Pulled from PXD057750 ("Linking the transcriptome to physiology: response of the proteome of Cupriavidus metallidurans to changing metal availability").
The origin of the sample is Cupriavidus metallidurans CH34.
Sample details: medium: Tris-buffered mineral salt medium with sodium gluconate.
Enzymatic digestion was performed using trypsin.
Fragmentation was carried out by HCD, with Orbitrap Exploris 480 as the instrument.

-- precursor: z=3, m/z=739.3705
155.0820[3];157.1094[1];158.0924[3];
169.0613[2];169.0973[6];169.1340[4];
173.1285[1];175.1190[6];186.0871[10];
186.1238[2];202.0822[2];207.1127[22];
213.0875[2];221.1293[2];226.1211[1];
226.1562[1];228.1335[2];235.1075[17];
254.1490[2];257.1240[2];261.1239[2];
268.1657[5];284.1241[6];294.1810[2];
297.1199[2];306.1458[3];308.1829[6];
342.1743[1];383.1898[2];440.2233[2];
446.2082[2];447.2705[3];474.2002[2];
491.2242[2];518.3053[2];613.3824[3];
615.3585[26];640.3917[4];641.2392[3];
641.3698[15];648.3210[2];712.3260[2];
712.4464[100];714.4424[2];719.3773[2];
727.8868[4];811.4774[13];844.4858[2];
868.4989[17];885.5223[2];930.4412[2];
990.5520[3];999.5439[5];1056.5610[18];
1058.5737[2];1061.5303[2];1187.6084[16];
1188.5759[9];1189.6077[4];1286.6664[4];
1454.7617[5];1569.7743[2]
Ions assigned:
m/z 175.1190: y1
m/z 447.2705: y3
m/z 518.3053: y4
m/z 615.3585: y5
m/z 308.1829: y5²⁺
m/z 811.4774: y7
m/z 868.4989: y8
m/z 999.5439: y9
m/z 1056.5610: y10
m/z 1187.6084: y11
m/z 1286.6664: y12
m/z 1454.7617: y14
m/z 727.8868: y14²⁺
m/z 1569.7743: y15
m/z 235.1075: b2
m/z 306.1458: b3
m/z 491.2242: b5
m/z 930.4412: b10
m/z 157.1094: y1-H2O
m/z 158.0924: y1-NH3
m/z 719.3773: y14-NH3²⁺
m/z 474.2002: b5-NH3
m/z 207.1127: a2
m/z 155.0820: internal GP
m/z 169.0973: internal PA
m/z 186.0871: internal AN
m/z 213.0875: internal DP
m/z 228.1335: internal AGV
m/z 254.1490: internal GPV
m/z 257.1240: internal ANA
m/z 268.1657: internal PAV
m/z 284.1241: internal DPA
m/z 294.1810: internal PVP
m/z 383.1898: internal VDPA
Leading candidate: AYANAGVDPAVMGMGPVPASK[Carbamidomethyl]R, more likely than not, 75% / anything else, less likely, 25%
Observed mass: 2215.090 Da